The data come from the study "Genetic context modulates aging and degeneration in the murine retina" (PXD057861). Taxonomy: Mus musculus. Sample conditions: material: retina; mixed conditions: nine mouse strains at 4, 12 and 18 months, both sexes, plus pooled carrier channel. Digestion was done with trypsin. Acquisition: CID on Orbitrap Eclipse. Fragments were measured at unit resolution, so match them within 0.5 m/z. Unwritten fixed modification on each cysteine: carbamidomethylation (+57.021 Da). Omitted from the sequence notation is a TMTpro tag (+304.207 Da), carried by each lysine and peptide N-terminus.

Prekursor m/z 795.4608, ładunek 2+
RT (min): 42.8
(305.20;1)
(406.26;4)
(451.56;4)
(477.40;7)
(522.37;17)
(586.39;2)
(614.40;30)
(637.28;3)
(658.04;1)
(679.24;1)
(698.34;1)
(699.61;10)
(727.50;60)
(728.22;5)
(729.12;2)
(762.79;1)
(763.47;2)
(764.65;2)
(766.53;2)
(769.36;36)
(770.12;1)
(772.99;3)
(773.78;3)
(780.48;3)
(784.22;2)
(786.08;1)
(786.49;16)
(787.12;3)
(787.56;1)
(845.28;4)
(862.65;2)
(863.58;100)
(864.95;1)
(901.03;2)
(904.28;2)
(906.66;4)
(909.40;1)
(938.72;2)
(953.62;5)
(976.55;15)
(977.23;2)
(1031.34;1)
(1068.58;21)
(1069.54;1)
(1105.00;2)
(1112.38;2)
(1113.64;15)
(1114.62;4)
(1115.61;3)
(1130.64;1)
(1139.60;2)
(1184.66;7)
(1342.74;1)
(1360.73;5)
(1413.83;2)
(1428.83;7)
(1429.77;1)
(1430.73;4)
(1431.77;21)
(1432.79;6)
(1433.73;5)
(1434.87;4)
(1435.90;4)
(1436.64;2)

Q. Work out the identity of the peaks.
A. 406.26 [b1], 477.40 [b2], 522.37 [y2], 586.39 [a3], 614.40 [b3], 637.28 [y3], 727.50 [b4], 786.49 [p-H2O++], 863.58 [y5], 953.62 [b6], 976.55 [y6], 1068.58 [b7], 1069.54 [b7 13C], 1113.64 [y7], 1114.62 [y7 13C], 1139.60 [b8], 1184.66 [y8]

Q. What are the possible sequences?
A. TAHIPEDAK [confident, 99%]

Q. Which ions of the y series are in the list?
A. y2, y3, y5, y6, y7 and y8.

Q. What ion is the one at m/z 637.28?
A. It is y3 at m/z 637.28: the last 3 residues (DAK), charge 1+.

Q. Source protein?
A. Retinol-binding protein 3 (Rbp3, P49194), residues 998 to 1006.